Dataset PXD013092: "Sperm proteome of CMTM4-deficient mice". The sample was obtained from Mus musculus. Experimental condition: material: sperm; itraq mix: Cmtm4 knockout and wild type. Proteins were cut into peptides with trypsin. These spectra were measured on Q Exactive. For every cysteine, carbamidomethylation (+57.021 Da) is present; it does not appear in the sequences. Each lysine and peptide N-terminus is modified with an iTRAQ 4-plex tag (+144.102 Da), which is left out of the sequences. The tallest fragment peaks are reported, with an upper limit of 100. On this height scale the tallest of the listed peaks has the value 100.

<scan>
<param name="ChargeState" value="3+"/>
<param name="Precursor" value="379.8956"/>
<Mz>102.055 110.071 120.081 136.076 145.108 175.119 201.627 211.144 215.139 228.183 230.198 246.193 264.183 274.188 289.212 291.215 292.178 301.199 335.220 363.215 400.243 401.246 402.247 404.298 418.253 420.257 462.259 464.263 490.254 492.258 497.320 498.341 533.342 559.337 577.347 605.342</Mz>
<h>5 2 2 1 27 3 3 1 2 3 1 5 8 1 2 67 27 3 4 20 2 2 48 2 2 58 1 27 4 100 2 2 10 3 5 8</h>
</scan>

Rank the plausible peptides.
FAEIIEK, 0.98

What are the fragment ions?
y1 at 291.215, y2 at 420.257, y3 at 533.342, b1 at 292.178, b2 at 363.215, b3 at 492.258, b4 at 605.342, y1-17 at 274.188, y2-18 at 402.247, y2-18^2+ at 201.627, a1 at 264.183, a2 at 335.220, a3 at 464.263, a4 at 577.347, imm E at 102.055, imm F at 120.081, cleaved tag at 145.108

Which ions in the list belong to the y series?
y1, y2 and y3.

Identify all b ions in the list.
b1, b2, b3 and b4.

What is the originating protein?
Cytosol aminopeptidase (Lap3, Q9CPY7), residues 215 to 221.